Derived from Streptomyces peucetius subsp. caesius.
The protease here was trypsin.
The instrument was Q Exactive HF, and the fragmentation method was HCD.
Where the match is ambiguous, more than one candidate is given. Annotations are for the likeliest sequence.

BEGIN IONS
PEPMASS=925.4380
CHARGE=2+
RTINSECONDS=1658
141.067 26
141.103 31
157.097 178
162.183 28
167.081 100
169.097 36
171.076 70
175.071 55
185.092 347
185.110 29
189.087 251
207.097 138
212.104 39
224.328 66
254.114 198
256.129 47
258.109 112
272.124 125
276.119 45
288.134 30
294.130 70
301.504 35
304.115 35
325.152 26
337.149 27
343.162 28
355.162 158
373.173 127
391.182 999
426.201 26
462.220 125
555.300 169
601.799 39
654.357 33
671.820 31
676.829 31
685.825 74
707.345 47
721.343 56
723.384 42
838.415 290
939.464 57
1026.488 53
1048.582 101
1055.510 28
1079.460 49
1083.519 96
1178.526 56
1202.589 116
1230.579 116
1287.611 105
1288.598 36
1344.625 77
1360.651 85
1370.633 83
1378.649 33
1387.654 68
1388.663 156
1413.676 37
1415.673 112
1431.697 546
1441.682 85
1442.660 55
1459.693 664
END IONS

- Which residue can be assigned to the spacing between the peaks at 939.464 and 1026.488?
  Observed difference: 87.024. Matching residue: serine (S). Residue mass: 87.032.

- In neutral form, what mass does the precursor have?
  The neutral mass is 1848.861 Da, from (m/z − 1.00728) × 2.

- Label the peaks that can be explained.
  PA-CO internal 141.10 | b2 157.10 | PS-H2O internal 167.08 | PA internal 169.10 | SS internal 175.07 | PS internal 185.09 | y2-H2O 189.09 | y2 207.10 | b3-NH3 254.11 | APS internal 256.13 | PSS internal 272.12 | y3-H2O 276.12 | y3 294.13 | DTS internal 304.12 | APSS internal 343.16 | y4-H2O 373.17 | y4 391.18 | y5 462.22 | b5 555.30 | b14-H2O 2+ 685.83 | b15-H2O 2+ 721.34 | b7 723.38 | b8 838.42 | b9 939.46 | b10 1026.49 | b11 1083.52 | a12 1202.59 | b12 1230.58 | b13 1287.61 | b14-H2O 1370.63 | b14 1388.66 | a15 1431.70 | b15-H2O 1441.68 | b15-NH3 1442.66 | b15 1459.69

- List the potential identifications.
  VGNQRPADTSGFGTAPSST (confidence 99%)

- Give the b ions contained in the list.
  b2, b5, b7, b8, b9, b10, b11, b12, b13, b14 and b15.

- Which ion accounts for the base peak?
  At m/z 391.182: y4, corresponding to the last 4 residues (PSST), charge 1+.